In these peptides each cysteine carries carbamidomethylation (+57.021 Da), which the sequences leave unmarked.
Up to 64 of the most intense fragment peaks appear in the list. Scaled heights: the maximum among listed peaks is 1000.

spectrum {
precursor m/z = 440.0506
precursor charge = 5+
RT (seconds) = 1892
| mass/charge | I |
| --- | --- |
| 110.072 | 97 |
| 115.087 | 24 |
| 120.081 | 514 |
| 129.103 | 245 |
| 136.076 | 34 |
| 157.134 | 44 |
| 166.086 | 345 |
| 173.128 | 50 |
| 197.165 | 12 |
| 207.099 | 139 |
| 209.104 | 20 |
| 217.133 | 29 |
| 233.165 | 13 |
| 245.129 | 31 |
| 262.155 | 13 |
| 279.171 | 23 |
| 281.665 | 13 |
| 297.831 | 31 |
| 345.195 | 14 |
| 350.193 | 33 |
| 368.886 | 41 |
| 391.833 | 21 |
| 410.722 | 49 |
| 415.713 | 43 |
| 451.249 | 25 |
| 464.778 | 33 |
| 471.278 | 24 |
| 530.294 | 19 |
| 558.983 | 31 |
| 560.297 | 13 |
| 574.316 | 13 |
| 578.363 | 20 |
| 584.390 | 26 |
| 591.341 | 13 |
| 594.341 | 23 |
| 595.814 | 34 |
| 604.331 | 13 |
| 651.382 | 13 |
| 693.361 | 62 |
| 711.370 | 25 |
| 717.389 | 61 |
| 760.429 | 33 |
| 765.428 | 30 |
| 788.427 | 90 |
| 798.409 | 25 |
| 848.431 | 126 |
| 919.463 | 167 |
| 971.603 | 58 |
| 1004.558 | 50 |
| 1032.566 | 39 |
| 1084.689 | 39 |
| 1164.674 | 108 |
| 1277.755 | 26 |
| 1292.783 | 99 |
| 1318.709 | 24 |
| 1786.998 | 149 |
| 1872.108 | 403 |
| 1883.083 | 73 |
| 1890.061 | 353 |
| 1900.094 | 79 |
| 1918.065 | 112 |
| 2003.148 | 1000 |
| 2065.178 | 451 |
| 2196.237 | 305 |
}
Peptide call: MSRAKHHAISAKLNKPFLF
Confidence in the match: near certain, 99%
Not ruled out: n/a
Modified residues: none; Formula: C101H162N30O23S; Error: +0.7 ppm; Share of listed intensity explained: 43%; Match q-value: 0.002; Protein: Calnexin (Canx, P35564); Residues: 124-142; Species: Mus musculus; Order taken from the database: S2-K5, K15-F17
Peak assignments: 110.072 [imm H] | 120.081 [imm F] | 166.086 [y1] | 279.171 [y2] | 415.713 [b7-H2O 2+] | 560.297 [b10 2+] | 574.316 [b5] | 595.814 [b11 2+] | 651.382 [y5] | 693.361 [b6-H2O] | 711.370 [b6] | 765.428 [y6] | 848.431 [b7] | 919.463 [b8] | 1004.558 [a9] | 1032.566 [b9] | 1164.674 [y10] | 1277.755 [y11] | 1318.709 [b12] | 1890.061 [a17] | 1918.065 [b17] | 2065.178 [y18]

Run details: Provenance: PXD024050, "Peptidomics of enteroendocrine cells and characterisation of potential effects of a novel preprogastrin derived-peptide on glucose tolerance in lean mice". Sampled organism(s): Mus musculus. Digestion: none; peptides measured without protease treatment. Run on Q Exactive.